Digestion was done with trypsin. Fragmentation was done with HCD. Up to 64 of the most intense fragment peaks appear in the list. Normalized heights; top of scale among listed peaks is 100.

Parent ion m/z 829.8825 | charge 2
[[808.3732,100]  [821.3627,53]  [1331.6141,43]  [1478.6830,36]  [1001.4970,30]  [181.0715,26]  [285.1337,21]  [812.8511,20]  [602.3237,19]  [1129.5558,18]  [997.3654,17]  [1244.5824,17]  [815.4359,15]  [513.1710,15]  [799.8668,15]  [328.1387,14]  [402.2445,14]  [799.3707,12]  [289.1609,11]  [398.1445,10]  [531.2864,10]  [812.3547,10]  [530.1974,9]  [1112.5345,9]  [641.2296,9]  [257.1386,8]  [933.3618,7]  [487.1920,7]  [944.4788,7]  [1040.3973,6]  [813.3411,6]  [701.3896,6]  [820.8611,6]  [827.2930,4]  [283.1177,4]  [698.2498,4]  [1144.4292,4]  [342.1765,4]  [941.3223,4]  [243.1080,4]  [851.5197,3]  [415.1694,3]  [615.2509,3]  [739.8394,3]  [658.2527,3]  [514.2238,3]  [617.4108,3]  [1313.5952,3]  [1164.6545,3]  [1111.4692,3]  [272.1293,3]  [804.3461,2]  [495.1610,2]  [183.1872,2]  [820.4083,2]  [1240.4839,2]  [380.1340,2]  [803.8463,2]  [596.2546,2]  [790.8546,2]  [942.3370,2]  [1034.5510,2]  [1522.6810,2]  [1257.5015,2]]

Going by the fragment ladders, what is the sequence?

The precursor ion (m/z 829.8825, charge 2+) has a neutral mass of 1657.750 Da.

y series, C-terminal end first, starting from the mass of water plus a proton (19.018):
y2 289.1609: +270.1431 = tentatively N + R, order unknown
y3 402.2445: +113.0836 = L/I
y4 531.2864: +129.0419 = E
y5 602.3237: +71.0373 = A
y6 701.3896: +99.0659 = V
y7 815.4359: +114.0463 = N
y8 944.4788: +129.0429 = E
y9 1001.4970: +57.0182 = G
y10 1129.5558: +128.0588 = Q
y11 1244.5824: +115.0266 = D
y12 1331.6141: +87.0317 = S
y13 1478.6830: +147.0689 = F
Step from the final y ion to the whole peptide (MH+): 180.07 = H with the terminal +43.01

b ladder as read from the N-terminus, with a proton (1.007) as the base:
b1 181.0715: +180.0642 = H with the terminal +43.01
b2 328.1387: +147.0672 = F
b3 415.1694: +87.0307 = S
b4 530.1974: +115.0280 = D
b5 658.2527: +128.0553 = Q
b(n) 1257.5015: +599.2488 = a gap (residues unknown)
Whole peptide (MH+, less water) minus the last b ion: 383.25 = a gap (residues unknown)

Sequence with mass gaps: [Carbamyl]-HFSDQGENVAEL[gap 270.1431]. Leu and Ile weigh the same, so both are written L.

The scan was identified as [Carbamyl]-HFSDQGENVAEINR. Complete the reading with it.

270.1431 Da is NR, whose residues add up to 270.144.
Its calculated mass is 1657.744 Da, and the precursor gives 1657.750.

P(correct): 0.99
Identified fragments: {"181.0715": "b1", "289.1609": "y2", "328.1387": "b2", "402.2445": "y3", "415.1694": "b3", "530.1974": "b4", "531.2864": "y4", "602.3237": "y5", "641.2296": "b5-NH3", "658.2527": "b5", "698.2498": "b6-NH3", "701.3896": "y6", "739.8394": "y13^2", "815.4359": "y7", "821.3627": "precursor-NH3^2", "827.2930": "b7-NH3", "944.4788": "y8", "1001.4970": "y9", "1040.3973": "b9-NH3", "1112.5345": "y10-NH3", "1129.5558": "y10", "1240.4839": "b11-NH3", "1244.5824": "y11", "1257.5015": "b11", "1313.5952": "y12-H2O", "1331.6141": "y12", "1478.6830": "y13"}